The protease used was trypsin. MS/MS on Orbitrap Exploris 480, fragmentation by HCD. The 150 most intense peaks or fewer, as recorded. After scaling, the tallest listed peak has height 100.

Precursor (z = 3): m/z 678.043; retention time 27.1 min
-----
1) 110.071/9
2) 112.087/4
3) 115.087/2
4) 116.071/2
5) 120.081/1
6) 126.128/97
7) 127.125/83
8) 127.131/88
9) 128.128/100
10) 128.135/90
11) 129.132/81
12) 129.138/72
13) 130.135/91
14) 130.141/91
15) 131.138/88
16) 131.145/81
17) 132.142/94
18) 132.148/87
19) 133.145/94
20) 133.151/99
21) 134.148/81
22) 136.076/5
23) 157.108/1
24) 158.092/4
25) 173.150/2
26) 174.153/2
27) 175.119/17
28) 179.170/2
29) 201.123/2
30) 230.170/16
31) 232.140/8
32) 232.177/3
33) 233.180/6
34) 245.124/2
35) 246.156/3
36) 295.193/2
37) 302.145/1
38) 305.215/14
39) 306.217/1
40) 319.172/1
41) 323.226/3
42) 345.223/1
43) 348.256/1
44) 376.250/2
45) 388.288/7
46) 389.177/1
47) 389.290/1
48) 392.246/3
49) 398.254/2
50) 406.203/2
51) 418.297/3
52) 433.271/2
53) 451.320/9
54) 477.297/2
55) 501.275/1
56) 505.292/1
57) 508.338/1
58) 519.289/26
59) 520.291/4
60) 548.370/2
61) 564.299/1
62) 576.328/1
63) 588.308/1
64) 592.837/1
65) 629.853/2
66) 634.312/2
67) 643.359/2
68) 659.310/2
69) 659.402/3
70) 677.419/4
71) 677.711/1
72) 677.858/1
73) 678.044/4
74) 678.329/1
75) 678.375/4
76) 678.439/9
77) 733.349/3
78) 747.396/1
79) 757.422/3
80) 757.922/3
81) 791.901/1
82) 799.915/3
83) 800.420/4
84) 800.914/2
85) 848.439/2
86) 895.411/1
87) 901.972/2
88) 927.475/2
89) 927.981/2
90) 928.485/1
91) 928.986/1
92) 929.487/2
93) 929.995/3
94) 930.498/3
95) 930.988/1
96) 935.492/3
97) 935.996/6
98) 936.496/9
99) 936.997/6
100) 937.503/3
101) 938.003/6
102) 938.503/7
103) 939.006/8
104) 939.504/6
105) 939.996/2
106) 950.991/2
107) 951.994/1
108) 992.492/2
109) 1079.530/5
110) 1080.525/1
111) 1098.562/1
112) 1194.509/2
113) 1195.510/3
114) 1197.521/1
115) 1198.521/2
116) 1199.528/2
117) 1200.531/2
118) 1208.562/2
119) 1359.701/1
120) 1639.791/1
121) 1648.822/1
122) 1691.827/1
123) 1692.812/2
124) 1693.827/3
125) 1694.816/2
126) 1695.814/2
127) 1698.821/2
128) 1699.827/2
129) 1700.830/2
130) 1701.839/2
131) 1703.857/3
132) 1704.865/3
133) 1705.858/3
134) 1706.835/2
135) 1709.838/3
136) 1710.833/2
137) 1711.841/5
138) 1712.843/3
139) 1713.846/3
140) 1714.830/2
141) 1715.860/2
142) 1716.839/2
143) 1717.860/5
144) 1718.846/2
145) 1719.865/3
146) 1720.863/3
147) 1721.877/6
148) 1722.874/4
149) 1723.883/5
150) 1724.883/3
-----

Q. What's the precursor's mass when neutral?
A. From (m/z − 1.00728) × 3 we get 2031.107 Da.

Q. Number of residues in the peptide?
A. It has 14 residues.

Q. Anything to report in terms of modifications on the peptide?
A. Yes. What should be reported: a TMTpro tag on the N-terminus and a TMTpro tag on K2.

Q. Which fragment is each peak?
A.
| m/z | ion |
|---|---|
| 175.119 | y1 |
| 319.172 | y3 |
| 406.203 | y4 |
| 519.289 | y5 |
| 634.312 | y6 |
| 747.396 | y7 |
| 848.439 | y8 |
| 935.492 | y9 |
| 992.492 | y10 |
| 1079.530 | y11 |
| 1208.562 | y12 |
| 392.246 | b1 |
| 477.297 | b3(2+) |
| 592.837 | b6(2+) |
| 643.359 | b7(2+) |
| 757.422 | b9(2+) |
| 929.487 | b13(2+) |
| 157.108 | y1-H2O |
| 158.092 | y1-NH3 |
| 245.124 | y2-NH3 |
| 302.145 | y3-NH3 |
| 389.177 | y4-NH3 |
| 501.275 | y5-H2O |
| 678.044 | precursor(3+) |
| 112.087 | immonium R-NH3 |
| 305.215 | cleaved tag |
| 126.128 | reporter |
| 127.125 | reporter |
| 127.131 | reporter |
| 128.128 | reporter |
| 128.135 | reporter |
| 129.132 | reporter |
| 129.138 | reporter |
| 130.135 | reporter |
| 130.141 | reporter |
| 131.138 | reporter |
| 131.145 | reporter |
| 132.142 | reporter |
| 132.148 | reporter |
| 133.145 | reporter |
| 133.151 | reporter |
| 134.148 | reporter |
| 306.217 | cleaved tag+i |
| 520.291 | y5+i |
| 678.375 | precursor(3+)+i |
| 757.922 | b9(2+)+i |
| 929.995 | b13(2+)+i |
| 930.498 | b13(2+)+2i |
| 1080.525 | y11+i |

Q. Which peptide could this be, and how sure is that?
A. (tmtpro)-SK(tmtpro)ESGSTLDLSGSR (0.99)

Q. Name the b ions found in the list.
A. b1, b3, b6, b7, b9 and b13.

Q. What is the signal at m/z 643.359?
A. The m/z 643.359 peak is b7(2+), meaning the first 7 residues (SKESGST), charge 2+.

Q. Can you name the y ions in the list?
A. y1, y3, y4, y5, y6, y7, y8, y9, y10, y11 and y12.